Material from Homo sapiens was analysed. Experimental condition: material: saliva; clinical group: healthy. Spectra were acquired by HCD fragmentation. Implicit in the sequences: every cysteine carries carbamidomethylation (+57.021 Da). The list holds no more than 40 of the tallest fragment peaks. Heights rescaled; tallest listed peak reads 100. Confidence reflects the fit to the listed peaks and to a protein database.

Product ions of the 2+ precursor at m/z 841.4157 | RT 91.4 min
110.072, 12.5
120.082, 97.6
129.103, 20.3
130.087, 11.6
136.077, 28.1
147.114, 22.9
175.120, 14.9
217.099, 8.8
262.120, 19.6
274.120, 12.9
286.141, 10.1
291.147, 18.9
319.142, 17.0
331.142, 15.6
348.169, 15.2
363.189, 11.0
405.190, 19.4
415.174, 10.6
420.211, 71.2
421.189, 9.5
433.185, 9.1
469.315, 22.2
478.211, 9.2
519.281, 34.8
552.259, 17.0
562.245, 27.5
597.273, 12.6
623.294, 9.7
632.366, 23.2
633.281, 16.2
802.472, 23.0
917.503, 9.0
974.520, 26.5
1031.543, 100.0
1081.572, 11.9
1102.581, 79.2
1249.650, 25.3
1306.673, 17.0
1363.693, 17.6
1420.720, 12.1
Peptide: GGFGGGFAGGDGLLVGSEK
ID confidence: 99%
Chemical formula: C74H112N20O25 | Theoretical neutral mass: 1680.8107 Da | Precursor mass error: +3.6 ppm | Matched intensity: 79% | Source protein: Keratin, type I cytoskeletal 14 (KRT14, P02533) | Protein positions: 98-116
Peak assignments:
110.072, 12.5 [none]
120.082, 97.6 [F immonium]
129.103, 20.3 [y1-H2O]
130.087, 11.6 [y1-NH3]
136.077, 28.1 [none]
147.114, 22.9 [y1]
175.120, 14.9 [none]
217.099, 8.8 [none]
262.120, 19.6 [b3]
274.120, 12.9 [none]
286.141, 10.1 [internal-DGL]
291.147, 18.9 [a4]
319.142, 17.0 [b4]
331.142, 15.6 [none]
348.169, 15.2 [none]
363.189, 11.0 [y3]
405.190, 19.4 [a6]
415.174, 10.6 [b6-H2O]
420.211, 71.2 [y4]
421.189, 9.5 [none]
433.185, 9.1 [b6]
469.315, 22.2 [none]
478.211, 9.2 [none]
519.281, 34.8 [y5]
552.259, 17.0 [none]
562.245, 27.5 [b7-H2O]
597.273, 12.6 [none]
623.294, 9.7 [none]
632.366, 23.2 [y6]
633.281, 16.2 [b8-H2O]
802.472, 23.0 [y8]
917.503, 9.0 [y9]
974.520, 26.5 [y10]
1031.543, 100.0 [y11]
1081.572, 11.9 [none]
1102.581, 79.2 [y12]
1249.650, 25.3 [y13]
1306.673, 17.0 [y14]
1363.693, 17.6 [y15]
1420.720, 12.1 [y16]